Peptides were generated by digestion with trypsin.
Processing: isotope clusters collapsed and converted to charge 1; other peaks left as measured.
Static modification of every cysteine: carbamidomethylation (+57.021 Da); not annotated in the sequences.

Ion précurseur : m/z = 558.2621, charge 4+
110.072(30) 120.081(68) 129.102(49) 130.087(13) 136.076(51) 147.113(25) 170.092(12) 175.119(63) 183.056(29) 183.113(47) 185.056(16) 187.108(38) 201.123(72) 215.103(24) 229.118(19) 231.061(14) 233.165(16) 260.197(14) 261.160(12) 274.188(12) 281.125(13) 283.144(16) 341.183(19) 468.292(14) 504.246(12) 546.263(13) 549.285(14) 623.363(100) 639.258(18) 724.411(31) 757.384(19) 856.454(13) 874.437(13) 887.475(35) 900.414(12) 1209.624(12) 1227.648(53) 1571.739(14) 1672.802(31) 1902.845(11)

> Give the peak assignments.
- 175.12: y1
- 623.36: y5
- 724.41: y6
- 887.48: y7
- 1227.65: y10
- 1571.74: y13
- 1672.80: y14
- 1902.85: y16
- 229.12: b2
- 201.12: a2
- 187.11: internal-VD-28
- 215.10: internal-VD
- 231.06: internal-DD
- 341.18: internal-PDK
- 504.25: internal-PDKY
- 110.07: imm. H
- 136.08: imm. Y

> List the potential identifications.
EVVDDTNDDPDKYTPTHLR
Confidence: secure

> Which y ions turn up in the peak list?
y1, y5, y6, y7, y10, y13, y14 and y16.